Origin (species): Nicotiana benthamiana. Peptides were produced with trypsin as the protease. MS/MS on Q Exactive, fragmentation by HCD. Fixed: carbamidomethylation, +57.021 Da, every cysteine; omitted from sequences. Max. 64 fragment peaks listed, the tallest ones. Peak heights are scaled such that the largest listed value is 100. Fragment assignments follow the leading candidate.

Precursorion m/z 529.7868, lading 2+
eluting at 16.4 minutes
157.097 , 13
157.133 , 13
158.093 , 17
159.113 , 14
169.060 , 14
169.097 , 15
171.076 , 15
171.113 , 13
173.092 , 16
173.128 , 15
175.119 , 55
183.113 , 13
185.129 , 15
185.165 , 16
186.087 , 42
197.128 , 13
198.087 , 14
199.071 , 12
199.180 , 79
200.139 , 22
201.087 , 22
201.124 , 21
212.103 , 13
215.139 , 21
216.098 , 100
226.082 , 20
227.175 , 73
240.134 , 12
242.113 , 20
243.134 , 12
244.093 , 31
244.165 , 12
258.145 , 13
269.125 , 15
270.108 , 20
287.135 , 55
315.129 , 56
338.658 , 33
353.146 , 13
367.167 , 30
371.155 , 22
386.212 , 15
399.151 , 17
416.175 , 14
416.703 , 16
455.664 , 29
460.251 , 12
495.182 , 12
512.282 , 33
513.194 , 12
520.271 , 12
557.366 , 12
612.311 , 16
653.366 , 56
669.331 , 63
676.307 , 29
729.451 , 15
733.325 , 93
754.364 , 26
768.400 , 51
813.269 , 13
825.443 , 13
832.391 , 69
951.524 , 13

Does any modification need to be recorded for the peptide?
Yes, as follows: oxidation on M7.

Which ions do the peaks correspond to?
| m/z | ion |
|---|---|
| 733.325 | y6 |
| 199.180 | a2 |
| 227.175 | b2 |
| 832.391 | y7 |
| 669.331 | y6-CH4SO |
| 287.135 | y2-NH3 |
| 175.119 | y1 |
| 768.400 | y7-CH4SO |
| 338.658 | y5++ |
| 367.167 | y6++ |
| 676.307 | y5 |
| 158.093 | y1-NH3 |
| 416.703 | y7++ |
| 612.311 | y5-CH4SO |

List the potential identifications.
#1 LLVGPQM[Oxidation]ER 95%

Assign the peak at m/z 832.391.
Ion: y7. m/z: 832.391. Corresponds to the last 7 residues (VGPQMER), charge 1+.